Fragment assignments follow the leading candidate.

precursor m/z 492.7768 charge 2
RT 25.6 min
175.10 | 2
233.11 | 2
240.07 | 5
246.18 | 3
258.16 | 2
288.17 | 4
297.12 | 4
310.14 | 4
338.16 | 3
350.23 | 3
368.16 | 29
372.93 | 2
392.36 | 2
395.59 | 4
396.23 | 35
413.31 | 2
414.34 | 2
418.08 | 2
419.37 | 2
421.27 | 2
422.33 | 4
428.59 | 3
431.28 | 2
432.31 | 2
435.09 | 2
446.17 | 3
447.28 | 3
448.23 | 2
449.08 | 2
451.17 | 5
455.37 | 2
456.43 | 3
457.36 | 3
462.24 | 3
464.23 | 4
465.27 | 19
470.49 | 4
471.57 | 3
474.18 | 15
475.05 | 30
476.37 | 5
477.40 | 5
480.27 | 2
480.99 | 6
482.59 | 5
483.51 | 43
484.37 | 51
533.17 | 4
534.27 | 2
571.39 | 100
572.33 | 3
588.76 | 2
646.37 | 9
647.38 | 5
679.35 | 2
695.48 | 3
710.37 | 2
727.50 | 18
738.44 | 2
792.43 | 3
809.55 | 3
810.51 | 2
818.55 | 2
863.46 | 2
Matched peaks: y5 (571.39); y4 (484.37); parent-H2O++ (483.51); b4-H2O (396.23); y7 (727.50); b2-H2O (240.07); y2 (288.17); b3-H2O (297.12); b8-H2O (792.43); y5 isotope (572.33); b2 (258.16); y1 (175.10)
Top candidate: EQGVSPVIR
Confidence: 98%
Modifications: none
Chemical formula: C42H73N13O14
Calculated mass: 983.5400 Da
Precursor mass error: -1.0 ppm
Protein match: Large ribosomal subunit protein uL30 (rpl30, A0A8T5CUY6)
Species: Haloferax volcanii
Precursor neutral mass: 983.539 Da

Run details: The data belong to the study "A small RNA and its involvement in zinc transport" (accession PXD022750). Species sampled: Haloferax volcanii. Experimental condition: strain: H66; genotype: wild type; material: cells; extract: cytosolic fraction; medium: Hv-Ca medium with uracil; time: exponential phase (OD650 0.6-0.74). Proteolysis was carried out with trypsin. The fragmentation method was CID, and the measurements were made on LTQ Orbitrap Velos. Fragment tolerance: 0.5 m/z.